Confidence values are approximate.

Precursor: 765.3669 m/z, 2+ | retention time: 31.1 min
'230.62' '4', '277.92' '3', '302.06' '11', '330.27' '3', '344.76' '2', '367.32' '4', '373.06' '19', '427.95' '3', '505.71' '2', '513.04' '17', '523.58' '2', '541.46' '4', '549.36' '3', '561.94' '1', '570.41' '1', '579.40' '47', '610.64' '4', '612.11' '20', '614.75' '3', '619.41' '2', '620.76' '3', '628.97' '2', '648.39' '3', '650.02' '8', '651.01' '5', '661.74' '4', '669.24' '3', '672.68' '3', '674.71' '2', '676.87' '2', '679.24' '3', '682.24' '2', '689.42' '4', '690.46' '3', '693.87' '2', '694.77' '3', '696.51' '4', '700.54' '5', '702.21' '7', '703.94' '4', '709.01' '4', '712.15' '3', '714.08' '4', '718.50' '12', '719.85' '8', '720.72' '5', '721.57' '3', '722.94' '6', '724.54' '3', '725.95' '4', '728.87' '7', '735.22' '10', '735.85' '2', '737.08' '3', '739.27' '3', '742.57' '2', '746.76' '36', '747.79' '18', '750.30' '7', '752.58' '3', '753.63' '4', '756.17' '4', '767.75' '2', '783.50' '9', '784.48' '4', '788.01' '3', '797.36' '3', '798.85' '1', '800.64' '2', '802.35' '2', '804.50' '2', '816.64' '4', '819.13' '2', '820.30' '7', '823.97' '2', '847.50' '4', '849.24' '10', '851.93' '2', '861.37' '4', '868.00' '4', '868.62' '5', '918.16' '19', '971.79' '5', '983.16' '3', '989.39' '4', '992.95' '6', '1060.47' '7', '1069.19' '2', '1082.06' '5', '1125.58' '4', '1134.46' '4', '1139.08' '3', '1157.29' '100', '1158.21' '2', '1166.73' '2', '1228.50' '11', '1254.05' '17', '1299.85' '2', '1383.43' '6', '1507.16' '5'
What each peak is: 861.37: y9; 918.16: y10 +G; 989.39: y11 +A; 1060.47: y12 +A; 1157.29: y13 +P; 579.40: y13 2+; 1228.50: y14 +A; 650.02: y15 2+ +A; 302.06: b3 +MVA; 373.06: b4 +A; 612.11: b7 +PAA; 669.24: b8 +G; 797.36: b10 +GA; 1125.58: b14; 1383.43: b16 +EE; 513.04: a6; 1158.21: y13 isotope
Shortlist:
1. MVAAPAAGGAADAAEEK | secure
Chemical formula: C63H104N18O24S; Precursor mass error: +0.1 ppm; Share of listed intensity explained: 44%; Protein: Large ribosomal subunit protein bL12 (rplL, A0ABQ0E6H2); Species: Desulfovibrio falkowii; Neutral mass: 1528.719 Da; Cleavage: one end was not made by the enzyme; Order not fixed by the main ion series: M1-V2, G9-A10, A11-A14

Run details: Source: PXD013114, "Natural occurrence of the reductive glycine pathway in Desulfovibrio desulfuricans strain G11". The sample derives from Desulfovibrio falkowii. Tests whether Desulfovibrio desulfuricans strain G11 fixes CO2 through the reductive glycine pathway. Label-free proteomes of cells grown autotrophically (H2/CO2/sulphate) were compared with cells grown heterotrophically with added acetate (acetate/H2/CO2/sulphate), in biological replicates; only two heterotrophic runs are in this set. The digesting enzyme was trypsin. The peptide ions were fragmented by CID; the mass spectrometer was LTQ Orbitrap. Fragment m/z values are accurate only to about 0.5.